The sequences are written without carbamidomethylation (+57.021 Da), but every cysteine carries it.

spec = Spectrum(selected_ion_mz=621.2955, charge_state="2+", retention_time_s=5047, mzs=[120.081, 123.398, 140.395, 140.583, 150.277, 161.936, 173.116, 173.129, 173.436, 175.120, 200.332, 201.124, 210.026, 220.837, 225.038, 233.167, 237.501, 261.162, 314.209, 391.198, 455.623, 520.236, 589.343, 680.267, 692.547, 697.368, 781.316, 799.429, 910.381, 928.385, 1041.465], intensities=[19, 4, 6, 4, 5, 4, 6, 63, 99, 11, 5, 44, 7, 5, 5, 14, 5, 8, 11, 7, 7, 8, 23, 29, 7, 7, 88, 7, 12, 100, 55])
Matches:
  SLLFTCESER - 0.99
Mods: only the fixed ones; Theoretical neutral mass: 1240.5758 Da; Error: +0.5 ppm; Explained intensity: 69%; Protein match: Cancer-associated gene 1 protein homolog (Cage1, Q5IR70); Position in protein: 527-536; Organism: Mus musculus; Precursor neutral mass: 1240.576 Da; Order not shown by the fragments: S1-L2, S8-E9
Peak assignments: 928.385 y7+, 781.316 y6+, 173.129 a2+, 1041.465 y8+, 201.124 b2+, 680.267 y5+, 120.081 imm. F, 233.167 int(LF-CO), 910.381 y7-H2O+, 175.120 y1+, 314.209 b3+, 520.236 y4+, 261.162 int(LF), 391.198 y3+

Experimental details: The sample analysed here came from Mus musculus. Testis lysate IP with SLX/SLXL1 antibody on protein A Dynabeads, on-bead trypsin digestion, C18 desalting, nano LC (C18 50 cm, 180 min gradient), Orbitrap Fusion, data-dependent CID. Sample conditions: material: testis lysate; treatment: SLX/SLXL1 antibody immunoprecipitation. The protein sample was treated with trypsin for digestion. Fragmentation: HCD.